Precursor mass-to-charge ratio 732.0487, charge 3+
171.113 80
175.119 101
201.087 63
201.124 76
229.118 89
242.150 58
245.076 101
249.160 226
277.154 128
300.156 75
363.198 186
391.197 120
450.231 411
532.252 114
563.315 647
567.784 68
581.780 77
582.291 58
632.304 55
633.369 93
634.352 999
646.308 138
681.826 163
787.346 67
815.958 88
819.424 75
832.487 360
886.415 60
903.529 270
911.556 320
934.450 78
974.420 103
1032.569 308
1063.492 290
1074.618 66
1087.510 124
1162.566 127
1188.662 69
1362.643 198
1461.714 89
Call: YLKEVGEDEVEAVVAISSTR
Certainty: 99%
Modified residues: none; Molecular formula: C95H156N24O35; Share of listed intensity explained: 80%; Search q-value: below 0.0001; Source protein: Ribosome hibernation promoting factor (hpf, O67537); Protein positions: 49-68; Taxon: Aquifex aeolicus; Measured neutral mass: 2193.124 Da; Stretches of unproven order: Y1-L2, K3-E7, S18-T19
Annotated peaks: 171.113 = int. AV | 175.119 = y1 | 201.087 = int. EA | 201.124 = int. IS | 229.118 = int. EV | 245.076 = int. ED | 249.160 = a2 | 277.154 = b2 | 300.156 = int. VEA | 363.198 = y3 | 450.231 = y4 | 532.252 = b9^2 | 563.315 = y5 | 581.780 = b10^2 | 634.352 = y6 | 646.308 = b11^2 | 681.826 = b12^2 | 819.424 = b7 | 832.487 = y8 | 903.529 = y9 | 934.450 = b8 | 1032.569 = y10 | 1063.492 = b9 | 1162.566 = b10 | 1362.643 = b12 | 1461.714 = b13
Likely also present: YLNYPIALEGALK/2 at m/z 732.91, with 391.197 = b3 | 911.556 = y9 | 1074.618 = y10 | 1188.662 = y11

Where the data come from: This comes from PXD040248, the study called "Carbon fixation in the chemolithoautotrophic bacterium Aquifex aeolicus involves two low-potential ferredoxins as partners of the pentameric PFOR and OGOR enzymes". Organism(s): Aquifex aeolicus. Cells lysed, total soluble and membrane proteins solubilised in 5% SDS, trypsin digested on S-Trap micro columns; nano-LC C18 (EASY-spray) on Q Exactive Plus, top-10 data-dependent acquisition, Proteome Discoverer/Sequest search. Experimental condition: strain: VF5; material: cells; medium: SME mineral medium with H2/CO2 and thiosulfate; time: late exponential phase; extract: soluble fraction. Proteolysis was carried out with trypsin. Fragmentation by HCD.